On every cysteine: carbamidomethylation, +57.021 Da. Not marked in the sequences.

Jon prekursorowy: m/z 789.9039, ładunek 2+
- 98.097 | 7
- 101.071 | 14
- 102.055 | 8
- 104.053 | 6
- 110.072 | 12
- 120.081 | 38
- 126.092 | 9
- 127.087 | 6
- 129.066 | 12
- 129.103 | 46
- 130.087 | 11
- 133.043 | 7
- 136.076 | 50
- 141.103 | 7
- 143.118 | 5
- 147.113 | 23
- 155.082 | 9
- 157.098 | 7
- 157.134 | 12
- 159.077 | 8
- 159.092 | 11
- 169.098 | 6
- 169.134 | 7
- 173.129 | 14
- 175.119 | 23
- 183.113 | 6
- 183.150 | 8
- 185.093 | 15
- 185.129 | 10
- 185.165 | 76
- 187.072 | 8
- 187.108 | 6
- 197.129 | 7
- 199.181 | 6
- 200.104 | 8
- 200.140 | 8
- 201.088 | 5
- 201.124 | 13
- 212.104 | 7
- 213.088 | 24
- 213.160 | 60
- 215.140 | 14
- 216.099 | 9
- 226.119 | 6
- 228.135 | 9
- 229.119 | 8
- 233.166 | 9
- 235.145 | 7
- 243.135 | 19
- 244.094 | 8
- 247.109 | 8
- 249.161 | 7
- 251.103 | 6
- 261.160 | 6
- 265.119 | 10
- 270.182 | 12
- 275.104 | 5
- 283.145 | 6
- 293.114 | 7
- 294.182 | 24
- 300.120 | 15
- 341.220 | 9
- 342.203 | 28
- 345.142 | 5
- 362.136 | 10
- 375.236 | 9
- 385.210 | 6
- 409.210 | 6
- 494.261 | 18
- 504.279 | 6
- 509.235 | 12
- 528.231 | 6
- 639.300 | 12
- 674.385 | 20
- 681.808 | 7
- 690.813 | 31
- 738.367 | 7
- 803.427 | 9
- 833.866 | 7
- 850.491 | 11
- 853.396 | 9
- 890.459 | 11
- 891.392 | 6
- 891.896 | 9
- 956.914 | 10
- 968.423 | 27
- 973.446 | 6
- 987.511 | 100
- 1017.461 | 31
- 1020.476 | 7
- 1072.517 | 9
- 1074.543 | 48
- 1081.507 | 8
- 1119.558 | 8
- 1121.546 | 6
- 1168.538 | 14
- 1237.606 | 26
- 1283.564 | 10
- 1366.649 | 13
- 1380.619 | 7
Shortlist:
- VLEYSPSEGIESLR (confidence 0.99)
Mods: none; Matched intensity: 36%; Cleavages seen: 10 of 13; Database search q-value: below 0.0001; Order not shown by the fragments: V1-L2, G9-I10, S12-L13
Fragment assignments: [(102.055, "immonium E"), (136.076, "immonium Y"), (175.119, "y1"), (185.165, "a2"), (213.160, "b2"), (342.203, "b3"), (375.236, "y3"), (494.261, "y9(2+)"), (504.279, "y4"), (674.385, "y6"), (803.427, "y7"), (890.459, "y8"), (987.511, "y9"), (1074.543, "y10"), (1237.606, "y11"), (1366.649, "y12")]

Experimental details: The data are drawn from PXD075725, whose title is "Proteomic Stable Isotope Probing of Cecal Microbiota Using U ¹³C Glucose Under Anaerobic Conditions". Sample details: organism: mouse cecal microbiota; treatment: 100% U-13C glucose labelling; medium: deoxygenated M9 medium with 0.3 g/L sodium thioglycolate; setting: anaerobic incubation. The sample was digested using trypsin. Spectra were recorded on Orbitrap Fusion Lumos using HCD fragmentation.